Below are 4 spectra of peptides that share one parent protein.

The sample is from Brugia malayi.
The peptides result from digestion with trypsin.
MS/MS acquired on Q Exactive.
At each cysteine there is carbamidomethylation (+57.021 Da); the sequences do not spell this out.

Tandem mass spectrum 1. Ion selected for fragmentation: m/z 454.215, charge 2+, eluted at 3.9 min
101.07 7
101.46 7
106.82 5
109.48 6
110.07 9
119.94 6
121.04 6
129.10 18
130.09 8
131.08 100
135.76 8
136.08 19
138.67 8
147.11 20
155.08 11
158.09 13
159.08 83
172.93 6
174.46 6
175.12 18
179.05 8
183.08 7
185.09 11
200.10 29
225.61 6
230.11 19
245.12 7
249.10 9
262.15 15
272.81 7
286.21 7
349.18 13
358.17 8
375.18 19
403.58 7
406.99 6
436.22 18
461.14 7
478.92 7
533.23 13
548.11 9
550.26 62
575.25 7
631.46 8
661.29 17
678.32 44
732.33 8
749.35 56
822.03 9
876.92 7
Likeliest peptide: SAAQNSSSR
Chance of being right: 99%
What each peak is:
131.08	a2
159.08	b2
550.26	y5
749.35	y7
678.32	y6
200.10	int AQ
230.11	b3
375.18	y7 2+
436.22	y4
175.12	y1
661.29	y6-NH3
262.15	y2
349.18	y3
158.09	y1-NH3
533.23	y5-NH3
732.33	y7-NH3
358.17	b4
101.07	imm(Q)
245.12	y2-NH3

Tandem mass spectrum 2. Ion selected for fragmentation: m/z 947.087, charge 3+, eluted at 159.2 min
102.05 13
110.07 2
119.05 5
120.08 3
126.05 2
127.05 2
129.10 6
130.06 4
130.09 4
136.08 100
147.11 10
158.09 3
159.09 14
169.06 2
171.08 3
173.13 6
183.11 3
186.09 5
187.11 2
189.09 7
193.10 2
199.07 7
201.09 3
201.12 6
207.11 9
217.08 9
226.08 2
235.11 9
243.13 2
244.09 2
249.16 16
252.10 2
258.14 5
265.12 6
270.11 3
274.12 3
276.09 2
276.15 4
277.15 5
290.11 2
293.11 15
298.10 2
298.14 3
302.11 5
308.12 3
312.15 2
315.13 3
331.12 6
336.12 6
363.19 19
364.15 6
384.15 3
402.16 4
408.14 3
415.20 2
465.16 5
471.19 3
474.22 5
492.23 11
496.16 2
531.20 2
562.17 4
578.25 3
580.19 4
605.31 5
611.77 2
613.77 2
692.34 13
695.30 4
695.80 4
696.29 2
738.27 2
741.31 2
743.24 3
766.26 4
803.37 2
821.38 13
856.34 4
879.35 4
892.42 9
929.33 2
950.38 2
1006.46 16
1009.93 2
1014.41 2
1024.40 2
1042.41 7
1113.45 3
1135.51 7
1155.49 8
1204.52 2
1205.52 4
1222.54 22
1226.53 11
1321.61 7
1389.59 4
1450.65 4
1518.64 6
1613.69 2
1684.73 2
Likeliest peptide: IYN(+0.98)GYEDWIAYEVSENAESLESEK
Chance of being right: 95%
What each peak is:
136.08	imm(Y)
1222.54	y11
363.19	y3
249.16	a2
1006.46	y9
293.11	int YE
159.09	imm(W)
821.38	y7
102.05	imm(E)
692.34	y6
1226.53	b10
492.23	y4
147.11	y1
235.11	int AY
207.11	int AY-CO
217.08	int SE
892.42	y8
1155.49	b9
1042.41	b8
1135.51	y10
189.09	int SE-CO
199.07	int SE-H2O
1321.61	y12
1518.64	b12
201.12	int SL
336.12	int YN(+0.98)G
265.12	int YE-CO
364.15	int AYE
173.13	int SL-CO
331.12	int SEN
129.10	y1-H2O
258.14	y2-H2O
605.31	y5
465.16	int N(+0.98)GYE
474.22	y4-H2O
302.11	int DW
277.15	b2
186.09	int NA
130.09	y1-NH3
402.16	int SENA
276.15	y2
1389.59	b11
856.34	b7
1450.65	y13
1205.52	y11-NH3
315.13	int ENA
183.11	int SL-H2O
408.14	int YED
158.09	int NA-CO
201.09	int AE
274.12	int DW-CO
226.08	int EN-H2O
1014.41	a8
187.11	int VS
243.13	int LE
611.77	y11 2+
244.09	int EN
1024.40	b8-H2O
1204.52	y11-H2O
415.20	int DWI
803.37	y7-H2O
741.31	b6

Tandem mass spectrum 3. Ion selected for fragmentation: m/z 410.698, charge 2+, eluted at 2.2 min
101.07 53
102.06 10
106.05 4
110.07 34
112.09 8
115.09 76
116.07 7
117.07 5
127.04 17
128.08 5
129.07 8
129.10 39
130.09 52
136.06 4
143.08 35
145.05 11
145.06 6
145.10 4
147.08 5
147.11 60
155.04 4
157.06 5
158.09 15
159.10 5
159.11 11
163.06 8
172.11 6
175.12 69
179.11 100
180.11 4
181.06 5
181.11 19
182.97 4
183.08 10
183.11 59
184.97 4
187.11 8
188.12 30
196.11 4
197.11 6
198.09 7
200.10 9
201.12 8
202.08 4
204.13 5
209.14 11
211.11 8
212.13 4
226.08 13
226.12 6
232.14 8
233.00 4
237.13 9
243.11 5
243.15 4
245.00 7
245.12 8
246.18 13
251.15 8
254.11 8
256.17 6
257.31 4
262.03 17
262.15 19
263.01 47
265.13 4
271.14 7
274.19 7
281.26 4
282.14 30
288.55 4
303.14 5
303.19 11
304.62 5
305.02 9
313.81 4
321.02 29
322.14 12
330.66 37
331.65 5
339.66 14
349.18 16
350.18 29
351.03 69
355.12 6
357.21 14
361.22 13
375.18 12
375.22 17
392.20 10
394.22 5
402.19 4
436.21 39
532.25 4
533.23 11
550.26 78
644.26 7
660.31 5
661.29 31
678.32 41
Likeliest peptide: AAQNSSSR
Chance of being right: 99%
What each peak is:
550.26	y5
115.09	a2
175.12	y1
101.07	imm(Q)
678.32	y6
436.21	y4
330.66	y6-H2O 2+
143.08	b2
661.29	y6-NH3
262.15	y2
349.18	y3
158.09	y1-NH3
339.66	y6 2+
375.18	y7 2+
533.23	y5-NH3
254.11	b3-NH3
245.12	y2-NH3
112.09	imm(R-NH3)
271.14	b3
660.31	y6-H2O
243.15	a3
402.19	p-NH3 2+
532.25	y5-H2O

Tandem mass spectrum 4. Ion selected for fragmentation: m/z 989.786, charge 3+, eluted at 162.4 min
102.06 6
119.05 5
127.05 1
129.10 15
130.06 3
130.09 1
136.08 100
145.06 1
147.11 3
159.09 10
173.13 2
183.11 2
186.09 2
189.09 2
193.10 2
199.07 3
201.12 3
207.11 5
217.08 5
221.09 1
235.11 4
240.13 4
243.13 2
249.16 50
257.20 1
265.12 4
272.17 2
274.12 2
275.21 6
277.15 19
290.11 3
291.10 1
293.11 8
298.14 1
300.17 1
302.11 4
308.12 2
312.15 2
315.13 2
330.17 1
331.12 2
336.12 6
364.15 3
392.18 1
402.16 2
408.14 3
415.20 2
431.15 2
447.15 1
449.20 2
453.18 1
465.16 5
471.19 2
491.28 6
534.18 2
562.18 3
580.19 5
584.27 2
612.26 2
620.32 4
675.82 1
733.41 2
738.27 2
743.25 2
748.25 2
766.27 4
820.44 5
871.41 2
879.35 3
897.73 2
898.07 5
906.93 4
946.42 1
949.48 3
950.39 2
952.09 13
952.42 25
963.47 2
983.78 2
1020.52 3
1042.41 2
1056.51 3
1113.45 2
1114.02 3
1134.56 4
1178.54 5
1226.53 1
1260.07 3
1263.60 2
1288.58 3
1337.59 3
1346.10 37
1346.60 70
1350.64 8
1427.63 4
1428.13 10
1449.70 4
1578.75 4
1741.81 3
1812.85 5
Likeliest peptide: IYN(+0.98)GYEDWIAYEVSENAESLESEKK
Chance of being right: 99%
What each peak is:
136.08	imm(Y)
1346.60	y23 2+ isotope
249.16	a2
1346.10	y23 2+
952.42	y24 3+ isotope
277.15	b2
129.10	y1-H2O
952.09	y24 3+
1428.13	y24 2+ isotope
159.09	imm(W)
1350.64	y12
293.11	int YE
275.21	y2
336.12	int YN(+0.98)G
491.28	y4
102.06	imm(E)
820.44	y7
898.07	y23 3+ isotope
465.16	int N(+0.98)GYE
1812.85	y16
207.11	int AY-CO
1178.54	y20 2+
217.08	int SE
302.11	int DW
1134.56	y10
1427.63	y24 2+
235.11	int AY
906.93	y16 2+
265.12	int YE-CO
620.32	y5
1578.75	y14
1449.70	y13
1260.07	y21 2+
408.14	int YED
1114.02	y19 2+
201.12	int SL
949.48	y8
199.07	int SE-H2O
1337.59	y23-NH3 2+
1741.81	y15
1288.58	y22 2+
147.11	y1
1020.52	y9
364.15	int AYE
1056.51	y18 2+
193.10	int GY-CO
274.12	int DW-CO
897.73	y23 3+
272.17	int WI-CO
1042.41	b8
312.15	int ESL-H2O
331.12	int SEN
189.09	int SE-CO
733.41	y6
402.16	int SENA
1263.60	y11
963.47	y17 2+
415.20	int DWI
173.13	int SL-CO
183.11	int SL-H2O
449.20	b4
983.78	p-H2O 3+
431.15	int EDW
186.09	int NA
871.41	y15 2+
315.13	int ENA
584.27	a5
612.26	b5
243.13	int LE
330.17	int ESL
392.18	b3
1226.53	b10
257.20	y2-H2O
675.82	y12 2+
300.17	int WI
221.09	int GY
130.09	y1-NH3

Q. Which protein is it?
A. Bm5053 (Bm5053, A0A0H5SEQ6).

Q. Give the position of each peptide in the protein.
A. SAAQNSSSR (9-17), AAQNSSSR (10-17), IYNGYEDWIAYEVSENAESLESEK (235-258), IYNGYEDWIAYEVSENAESLESEKK (235-259).

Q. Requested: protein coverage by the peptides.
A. Of 602 residues, they cover 34 (6%).